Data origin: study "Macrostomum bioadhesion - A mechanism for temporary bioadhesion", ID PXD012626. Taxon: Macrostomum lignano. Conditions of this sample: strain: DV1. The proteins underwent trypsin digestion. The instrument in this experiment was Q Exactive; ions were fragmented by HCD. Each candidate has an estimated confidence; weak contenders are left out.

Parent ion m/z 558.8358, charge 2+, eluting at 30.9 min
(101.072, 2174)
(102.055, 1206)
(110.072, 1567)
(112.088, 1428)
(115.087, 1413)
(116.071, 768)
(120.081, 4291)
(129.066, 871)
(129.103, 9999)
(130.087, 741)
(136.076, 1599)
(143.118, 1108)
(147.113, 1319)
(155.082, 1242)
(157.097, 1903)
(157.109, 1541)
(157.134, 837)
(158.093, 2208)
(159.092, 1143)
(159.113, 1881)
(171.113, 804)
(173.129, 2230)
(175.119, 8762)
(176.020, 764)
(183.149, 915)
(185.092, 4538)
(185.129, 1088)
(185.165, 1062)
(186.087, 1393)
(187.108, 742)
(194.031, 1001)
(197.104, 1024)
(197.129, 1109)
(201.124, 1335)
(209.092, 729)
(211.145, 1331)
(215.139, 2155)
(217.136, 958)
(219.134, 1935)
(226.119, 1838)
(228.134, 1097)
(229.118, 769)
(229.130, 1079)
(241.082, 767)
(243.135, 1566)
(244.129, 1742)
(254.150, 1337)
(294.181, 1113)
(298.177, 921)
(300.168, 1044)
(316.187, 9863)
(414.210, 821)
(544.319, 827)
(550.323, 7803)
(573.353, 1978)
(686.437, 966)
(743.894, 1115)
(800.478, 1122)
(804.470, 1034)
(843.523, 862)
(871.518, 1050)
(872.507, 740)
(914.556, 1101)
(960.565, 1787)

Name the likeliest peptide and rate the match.
RGVFIINAAR
Confidence: 99%

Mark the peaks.
R-NH3 immonium at 112.088 | F immonium at 120.081 | y1-H2O at 157.109 | y1-NH3 at 158.093 | y1 at 175.119 | b2-NH3 at 197.104 | y2-NH3 at 229.130 | y3-NH3 at 300.168 | y4-NH3 at 414.210 | y5 at 544.319 | precursor-NH3²⁺ at 550.323 | b5 at 573.353 | b6 at 686.437 | b7 at 800.478 | y7 at 804.470 | a8 at 843.523 | b8 at 871.518 | y9 at 960.565

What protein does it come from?
D-3-phosphoglycerate dehydrogenase (A0A1I8IMH5), residues 808 to 817; the same sequence is also encoded elsewhere (other genes: 3).

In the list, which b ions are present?
b5, b6, b7 and b8.

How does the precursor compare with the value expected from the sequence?
Computed m/z 558.8355, giving +0.6 ppm error.

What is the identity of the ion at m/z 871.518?
The peak at m/z 871.518 is b8: the first 8 residues (RGVFIINA), charge 1+.